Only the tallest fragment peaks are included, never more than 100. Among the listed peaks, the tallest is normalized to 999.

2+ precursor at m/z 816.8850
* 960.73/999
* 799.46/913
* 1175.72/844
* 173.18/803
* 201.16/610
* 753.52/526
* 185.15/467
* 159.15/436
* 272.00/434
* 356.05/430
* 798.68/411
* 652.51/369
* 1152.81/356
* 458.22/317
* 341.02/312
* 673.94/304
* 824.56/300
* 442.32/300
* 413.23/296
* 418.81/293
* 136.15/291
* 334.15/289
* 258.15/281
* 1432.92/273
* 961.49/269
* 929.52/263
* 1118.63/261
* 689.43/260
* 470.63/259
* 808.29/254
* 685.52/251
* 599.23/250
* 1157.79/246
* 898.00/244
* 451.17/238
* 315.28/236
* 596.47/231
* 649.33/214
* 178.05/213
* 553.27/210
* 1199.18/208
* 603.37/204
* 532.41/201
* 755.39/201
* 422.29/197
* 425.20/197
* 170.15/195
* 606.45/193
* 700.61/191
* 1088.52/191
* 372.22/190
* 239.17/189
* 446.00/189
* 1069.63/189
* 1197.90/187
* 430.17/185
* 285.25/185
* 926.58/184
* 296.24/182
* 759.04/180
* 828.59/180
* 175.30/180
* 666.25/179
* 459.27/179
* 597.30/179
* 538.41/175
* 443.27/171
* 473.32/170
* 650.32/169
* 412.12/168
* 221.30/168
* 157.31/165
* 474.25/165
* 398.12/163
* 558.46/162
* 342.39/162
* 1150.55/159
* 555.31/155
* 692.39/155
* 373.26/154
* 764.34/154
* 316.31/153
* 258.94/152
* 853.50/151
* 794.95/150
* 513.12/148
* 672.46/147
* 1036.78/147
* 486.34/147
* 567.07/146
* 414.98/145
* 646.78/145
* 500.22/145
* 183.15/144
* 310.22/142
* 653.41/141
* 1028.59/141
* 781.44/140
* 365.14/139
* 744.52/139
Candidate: TVAWGGTPSEDQASAR
How sure: 0.90
Error: +0.9 ppm
Order not fixed by the main ion series: T1-V2, G6-T7, P8-D11, Q12-A15
Interpreted peaks: 159.15 Imm-W, 173.18 a2, 175.30 y1, 183.15 b2-H2O, 201.16 b2, 272.00 b3, 315.28 y3-H2O, 458.22 b4, 532.41 y5, 808.29 parent-H2O²⁺, 960.73 y9, 1118.63 y11, 1175.72 y12, 1432.92 y14

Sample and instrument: Proteolytic enzyme: trypsin. Fragmentation by HCD. Low-resolution MS/MS; allow 0.5 m/z on fragment masses.